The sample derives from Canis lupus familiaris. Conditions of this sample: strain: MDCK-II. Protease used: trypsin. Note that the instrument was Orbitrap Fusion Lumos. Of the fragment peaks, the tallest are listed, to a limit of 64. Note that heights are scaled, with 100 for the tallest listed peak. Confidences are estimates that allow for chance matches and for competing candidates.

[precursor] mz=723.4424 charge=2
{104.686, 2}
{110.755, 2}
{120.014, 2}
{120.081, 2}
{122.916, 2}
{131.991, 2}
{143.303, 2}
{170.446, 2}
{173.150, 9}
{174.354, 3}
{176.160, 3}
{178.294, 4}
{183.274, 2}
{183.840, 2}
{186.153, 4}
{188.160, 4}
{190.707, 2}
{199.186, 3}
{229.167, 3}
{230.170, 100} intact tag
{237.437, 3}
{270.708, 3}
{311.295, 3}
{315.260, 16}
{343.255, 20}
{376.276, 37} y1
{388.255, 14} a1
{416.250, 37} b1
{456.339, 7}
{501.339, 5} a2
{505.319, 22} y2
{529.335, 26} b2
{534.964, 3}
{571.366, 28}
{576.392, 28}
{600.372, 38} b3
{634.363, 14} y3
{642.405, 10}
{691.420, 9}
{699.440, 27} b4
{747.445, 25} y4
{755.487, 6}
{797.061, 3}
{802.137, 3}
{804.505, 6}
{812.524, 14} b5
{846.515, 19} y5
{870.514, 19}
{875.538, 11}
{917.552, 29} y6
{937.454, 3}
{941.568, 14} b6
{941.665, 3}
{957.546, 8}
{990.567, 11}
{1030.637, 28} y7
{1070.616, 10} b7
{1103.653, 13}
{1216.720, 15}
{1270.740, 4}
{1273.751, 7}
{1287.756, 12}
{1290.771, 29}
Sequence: [+229.1629]-WLAVLEEK[+229.1629] [99%]
Modifications: a TMT 6/10/11-plex tag on the N-terminus and a TMT 6/10/11-plex tag on K8 | Elemental formula: C63[13C]8H114N12[15N]2O17 | Calculated monoisotopic mass: 1444.8695 Da | Mass error: +0.5 ppm | Bond coverage: 7 of 7 | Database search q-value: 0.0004 | Observed mass: 1444.870 Da | Order not shown by the fragments: none